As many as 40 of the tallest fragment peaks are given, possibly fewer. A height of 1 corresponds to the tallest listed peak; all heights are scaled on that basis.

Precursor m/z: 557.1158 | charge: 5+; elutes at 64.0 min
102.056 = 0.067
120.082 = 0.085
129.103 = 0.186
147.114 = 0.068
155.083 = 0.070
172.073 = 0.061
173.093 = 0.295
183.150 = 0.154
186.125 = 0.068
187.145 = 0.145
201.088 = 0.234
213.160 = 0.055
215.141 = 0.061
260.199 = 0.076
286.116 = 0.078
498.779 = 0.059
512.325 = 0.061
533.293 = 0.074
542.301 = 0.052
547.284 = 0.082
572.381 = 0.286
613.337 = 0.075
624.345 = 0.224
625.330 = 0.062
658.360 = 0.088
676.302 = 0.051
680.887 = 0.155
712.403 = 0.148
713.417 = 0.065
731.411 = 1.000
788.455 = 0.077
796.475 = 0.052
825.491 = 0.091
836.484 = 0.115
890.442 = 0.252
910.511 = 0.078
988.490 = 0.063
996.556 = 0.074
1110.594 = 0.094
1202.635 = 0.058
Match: AENGKLVINGNPITIFQERDPSKIK
How sure: almost certain
PTMs: none
Molecular formula: C123H205N35O38
Calculated monoisotopic mass: 2780.5185 Da
Bonds covered: 12 of 24
Protein match: Glyceraldehyde-3-phosphate dehydrogenase (GAPDH, P04406)
Species: Homo sapiens
Residues whose order the peaks leave open: A1-E2, N3-L6, N9-G10, P12-I13, F16-D20, P21-K23
Identified fragments:
731.41	y12^2
173.09	a2
572.38	y5
201.09	b2
624.35	y10^2
129.10	y1-H2O
680.89	y11^2
712.40	b7
187.15	internal IT-CO
836.48	y14^2
1110.59	b11
825.49	b8
120.08	imm. F
547.28	b11-NH3^2
286.12	internal NGN
260.20	y2
613.34	b6
996.56	b10
186.13	internal GK
147.11	y1
102.06	imm. E
215.14	internal IT
172.07	internal NG
498.78	b10^2
213.16	internal LV
542.30	y9-NH3^2

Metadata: Organism(s): Homo sapiens. The sample: extract: whole proteome; method: triplex SILAC (light/medium/heavy), basic reversed-phase fractionation, Q Exactive; silac mix: light DMSO, medium lenalidomide 1 uM, heavy lenalidomide 10 uM; fraction: 19. Protease: trypsin. Precursor fragmentation: HCD.